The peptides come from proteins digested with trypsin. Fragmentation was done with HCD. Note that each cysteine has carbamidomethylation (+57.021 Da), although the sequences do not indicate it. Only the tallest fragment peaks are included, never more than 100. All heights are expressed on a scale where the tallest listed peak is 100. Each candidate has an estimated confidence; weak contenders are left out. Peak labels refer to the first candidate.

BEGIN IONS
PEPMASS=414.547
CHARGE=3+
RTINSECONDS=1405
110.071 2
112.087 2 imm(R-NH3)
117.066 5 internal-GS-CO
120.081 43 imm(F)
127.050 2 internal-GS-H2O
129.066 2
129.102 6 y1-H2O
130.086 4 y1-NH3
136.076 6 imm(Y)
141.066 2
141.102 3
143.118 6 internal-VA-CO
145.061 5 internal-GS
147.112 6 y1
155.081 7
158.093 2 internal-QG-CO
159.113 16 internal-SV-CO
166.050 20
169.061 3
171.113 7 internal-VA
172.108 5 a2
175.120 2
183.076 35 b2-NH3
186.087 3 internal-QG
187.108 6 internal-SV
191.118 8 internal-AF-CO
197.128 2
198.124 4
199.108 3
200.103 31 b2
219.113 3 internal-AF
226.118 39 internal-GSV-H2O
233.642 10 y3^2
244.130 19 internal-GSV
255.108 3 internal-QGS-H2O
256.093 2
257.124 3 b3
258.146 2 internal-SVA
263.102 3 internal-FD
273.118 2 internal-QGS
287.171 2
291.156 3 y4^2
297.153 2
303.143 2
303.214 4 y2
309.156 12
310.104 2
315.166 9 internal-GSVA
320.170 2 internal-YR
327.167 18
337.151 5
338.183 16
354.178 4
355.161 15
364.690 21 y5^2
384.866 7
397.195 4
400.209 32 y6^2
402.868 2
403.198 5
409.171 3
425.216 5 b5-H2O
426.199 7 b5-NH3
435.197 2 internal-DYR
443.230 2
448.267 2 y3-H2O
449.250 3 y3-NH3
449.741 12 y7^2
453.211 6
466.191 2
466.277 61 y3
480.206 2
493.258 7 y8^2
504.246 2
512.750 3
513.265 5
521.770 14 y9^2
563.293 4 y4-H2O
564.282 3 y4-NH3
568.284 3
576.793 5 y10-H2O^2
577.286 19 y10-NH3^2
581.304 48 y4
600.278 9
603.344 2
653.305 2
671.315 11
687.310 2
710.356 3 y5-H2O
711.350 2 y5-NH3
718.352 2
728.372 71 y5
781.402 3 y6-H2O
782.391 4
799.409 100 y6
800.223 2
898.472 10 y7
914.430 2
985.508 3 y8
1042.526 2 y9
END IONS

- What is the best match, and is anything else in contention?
  AQGSVAFDYRK, high

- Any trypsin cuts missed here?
  1, namely after R10.